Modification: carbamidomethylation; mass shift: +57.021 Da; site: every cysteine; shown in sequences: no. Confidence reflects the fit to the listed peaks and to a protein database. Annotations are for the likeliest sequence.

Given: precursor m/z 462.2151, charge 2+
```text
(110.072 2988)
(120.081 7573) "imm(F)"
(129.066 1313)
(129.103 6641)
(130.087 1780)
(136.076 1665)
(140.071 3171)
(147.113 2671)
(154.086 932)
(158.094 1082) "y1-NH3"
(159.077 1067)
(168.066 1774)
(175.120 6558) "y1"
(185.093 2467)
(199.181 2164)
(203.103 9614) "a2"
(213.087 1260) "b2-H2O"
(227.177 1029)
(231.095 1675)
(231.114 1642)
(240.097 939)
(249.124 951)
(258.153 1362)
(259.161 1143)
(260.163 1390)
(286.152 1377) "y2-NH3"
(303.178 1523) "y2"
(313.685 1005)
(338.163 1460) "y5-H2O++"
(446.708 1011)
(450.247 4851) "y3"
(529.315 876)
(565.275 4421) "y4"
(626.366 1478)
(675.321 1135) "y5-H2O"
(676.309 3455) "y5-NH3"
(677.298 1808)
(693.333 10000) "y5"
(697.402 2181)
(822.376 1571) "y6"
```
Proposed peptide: TEQDFQR (prob. 99%)
Mods: none; Formula: C38H58N12O15; Theoretical neutral mass: 922.4145 Da; Cleavages seen: 6 of 6; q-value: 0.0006; From protein: Isoform 3 of Dystonin (DST, Q03001-3); Residues: 1638-1644; Organism: Homo sapiens; Precursor neutral mass: 922.416 Da; Order taken from the database: none

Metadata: Organism of origin: Homo sapiens. The sample: material: integrin adhesion complexes from keratinocytes; time: 72 h culture; extract: DTBP-crosslinked integrin adhesion complex isolation, in-gel trypsin digestion. Enzymatic digestion was performed using trypsin. The instrument used was Q Exactive HF.